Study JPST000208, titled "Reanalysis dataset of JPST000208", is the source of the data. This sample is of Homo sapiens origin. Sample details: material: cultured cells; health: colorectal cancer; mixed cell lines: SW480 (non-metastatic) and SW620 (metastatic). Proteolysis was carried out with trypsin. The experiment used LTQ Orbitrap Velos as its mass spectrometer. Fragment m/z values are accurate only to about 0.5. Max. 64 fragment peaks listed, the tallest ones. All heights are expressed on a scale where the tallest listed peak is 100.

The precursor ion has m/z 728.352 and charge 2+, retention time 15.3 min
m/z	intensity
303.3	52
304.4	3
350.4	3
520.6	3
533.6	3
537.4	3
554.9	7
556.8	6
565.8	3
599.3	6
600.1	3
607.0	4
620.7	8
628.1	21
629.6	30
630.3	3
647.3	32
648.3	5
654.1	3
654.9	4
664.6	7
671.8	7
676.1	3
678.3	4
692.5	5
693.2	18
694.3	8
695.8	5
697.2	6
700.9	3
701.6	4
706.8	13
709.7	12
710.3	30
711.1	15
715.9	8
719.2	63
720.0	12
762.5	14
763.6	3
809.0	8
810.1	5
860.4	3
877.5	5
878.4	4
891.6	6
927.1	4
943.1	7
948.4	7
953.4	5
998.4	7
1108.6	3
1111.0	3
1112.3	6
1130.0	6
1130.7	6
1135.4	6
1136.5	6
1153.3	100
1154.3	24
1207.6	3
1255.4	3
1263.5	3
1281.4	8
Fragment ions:
mz,ion
1153.3,b10
719.2,p-18(2+)
303.3,y2
647.3,y5
1154.3,b10 isotope
628.1,y10(2+)
762.5,y6
1281.4,b11
948.4,y8
671.8,y11(2+)
1136.5,b10-17
1135.4,b10-18
648.3,y5 isotope
877.5,y7
630.3,y5-17
1263.5,b11-18
676.1,b6-18
763.6,y6 isotope
1255.4,y10
What it could be:
#1 ISFC[Carbamidomethyl]ADDKTDKR 99%
PTMs: carbamidomethylation on C4
Chemical formula: C60H98N18O22S
Monoisotopic mass: 1454.6824 Da
Share of listed intensity explained: 54%
Cleavages seen: 8 of 11
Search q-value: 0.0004
From protein: PTB domain-containing engulfment adapter protein 1 (GULP1, Q9UBP9)
Position in protein: 98-109
Organism: Homo sapiens
Neutral mass: 1454.689 Da